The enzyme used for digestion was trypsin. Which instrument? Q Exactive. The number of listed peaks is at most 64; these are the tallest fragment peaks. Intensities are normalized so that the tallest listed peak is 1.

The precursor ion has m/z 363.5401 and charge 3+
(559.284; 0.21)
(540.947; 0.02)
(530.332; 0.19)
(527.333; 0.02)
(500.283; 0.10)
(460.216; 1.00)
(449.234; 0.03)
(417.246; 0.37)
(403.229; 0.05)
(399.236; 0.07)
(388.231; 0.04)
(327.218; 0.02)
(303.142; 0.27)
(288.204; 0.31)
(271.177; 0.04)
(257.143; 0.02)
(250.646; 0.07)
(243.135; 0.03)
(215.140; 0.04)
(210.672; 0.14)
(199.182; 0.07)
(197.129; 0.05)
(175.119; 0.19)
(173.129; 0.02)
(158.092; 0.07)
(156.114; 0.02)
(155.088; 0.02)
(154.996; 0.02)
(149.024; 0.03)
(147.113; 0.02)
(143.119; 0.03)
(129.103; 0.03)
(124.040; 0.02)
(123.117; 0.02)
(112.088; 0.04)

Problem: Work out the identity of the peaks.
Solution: y_1 = 175.119 | y_2 = 288.204 | y_3 = 417.246 | y_4 = 530.332 | b_4 = 460.216 | b_5 = 559.284 | y_1-NH3 = 158.092 | y_2-NH3 = 271.177 | y_3-H2O = 399.236 | b_8-NH3^2 = 449.234 | int LE-CO = 215.140 | int LE = 243.135 | R-NH3 immonium = 112.088

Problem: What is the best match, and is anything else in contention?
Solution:
1) RSTDVLEIR (prob. 0.99)

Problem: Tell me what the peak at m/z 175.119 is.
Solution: Ion: y_1. m/z: 175.119. Corresponds to the last residue (R), charge 1+.